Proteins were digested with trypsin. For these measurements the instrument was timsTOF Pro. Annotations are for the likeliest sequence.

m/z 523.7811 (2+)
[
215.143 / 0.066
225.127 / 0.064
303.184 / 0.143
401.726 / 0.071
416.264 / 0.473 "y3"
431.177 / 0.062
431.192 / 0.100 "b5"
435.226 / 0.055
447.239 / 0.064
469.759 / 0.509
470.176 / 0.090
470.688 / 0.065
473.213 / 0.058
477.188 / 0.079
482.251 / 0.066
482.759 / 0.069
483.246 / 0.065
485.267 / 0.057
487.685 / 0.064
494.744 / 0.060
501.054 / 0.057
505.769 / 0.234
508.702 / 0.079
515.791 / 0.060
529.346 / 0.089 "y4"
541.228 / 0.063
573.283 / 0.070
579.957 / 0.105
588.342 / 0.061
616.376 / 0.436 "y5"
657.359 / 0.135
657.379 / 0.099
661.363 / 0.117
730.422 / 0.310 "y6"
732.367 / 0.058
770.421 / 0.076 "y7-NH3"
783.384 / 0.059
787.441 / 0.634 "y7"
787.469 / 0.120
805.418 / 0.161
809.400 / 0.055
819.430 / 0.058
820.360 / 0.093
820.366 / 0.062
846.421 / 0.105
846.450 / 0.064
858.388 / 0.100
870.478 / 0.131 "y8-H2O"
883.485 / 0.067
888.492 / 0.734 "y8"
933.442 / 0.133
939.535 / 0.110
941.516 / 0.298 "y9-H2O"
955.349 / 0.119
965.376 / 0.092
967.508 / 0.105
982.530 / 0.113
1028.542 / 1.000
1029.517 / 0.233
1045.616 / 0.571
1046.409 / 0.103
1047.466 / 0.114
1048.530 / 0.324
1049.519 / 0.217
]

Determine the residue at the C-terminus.
It is arginine (R).

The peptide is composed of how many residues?
10 amino acid residues.

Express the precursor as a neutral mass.
The neutral mass is 1045.548 Da, from (m/z − 1.00728) × 2.

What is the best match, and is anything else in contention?
SATGNSILQR (confidence 99%)

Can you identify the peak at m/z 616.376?
The signal at m/z 616.376 is annotated y5: the last 5 residues (SILQR), charge 1+.

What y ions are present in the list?
y3, y4, y5, y6, y7 and y8.